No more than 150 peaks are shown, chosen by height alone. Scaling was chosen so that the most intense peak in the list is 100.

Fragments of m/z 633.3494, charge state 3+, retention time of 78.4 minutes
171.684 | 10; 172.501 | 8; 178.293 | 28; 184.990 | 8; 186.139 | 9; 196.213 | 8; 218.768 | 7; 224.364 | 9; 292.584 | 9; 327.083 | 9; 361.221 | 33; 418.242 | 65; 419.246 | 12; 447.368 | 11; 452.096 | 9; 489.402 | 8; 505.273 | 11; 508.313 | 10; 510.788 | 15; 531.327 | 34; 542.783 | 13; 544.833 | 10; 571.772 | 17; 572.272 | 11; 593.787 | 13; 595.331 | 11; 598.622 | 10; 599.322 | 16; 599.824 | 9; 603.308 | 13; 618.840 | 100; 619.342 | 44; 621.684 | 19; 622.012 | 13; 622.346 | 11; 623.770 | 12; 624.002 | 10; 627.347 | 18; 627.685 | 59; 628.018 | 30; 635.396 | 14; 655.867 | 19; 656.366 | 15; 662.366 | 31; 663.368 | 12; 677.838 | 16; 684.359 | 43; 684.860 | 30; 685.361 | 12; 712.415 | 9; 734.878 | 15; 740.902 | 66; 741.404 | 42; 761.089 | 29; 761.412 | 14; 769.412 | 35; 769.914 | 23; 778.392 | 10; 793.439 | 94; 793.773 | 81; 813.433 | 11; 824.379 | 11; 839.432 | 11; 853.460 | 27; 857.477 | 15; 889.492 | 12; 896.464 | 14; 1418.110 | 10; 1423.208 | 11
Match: no peptide assigned

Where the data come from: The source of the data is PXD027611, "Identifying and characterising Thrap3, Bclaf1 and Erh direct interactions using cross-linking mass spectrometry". Source species: Mus musculus. Sample conditions: strain: mouse embryonic stem cells; material: nuclear extract; treatment: DSSO cross-linking; extract: anti-ARID1A immunoprecipitation, high-pH reversed-phase fractionated. The digestion used trypsin. Recorded with CID fragmentation (instrument: Orbitrap Fusion Lumos).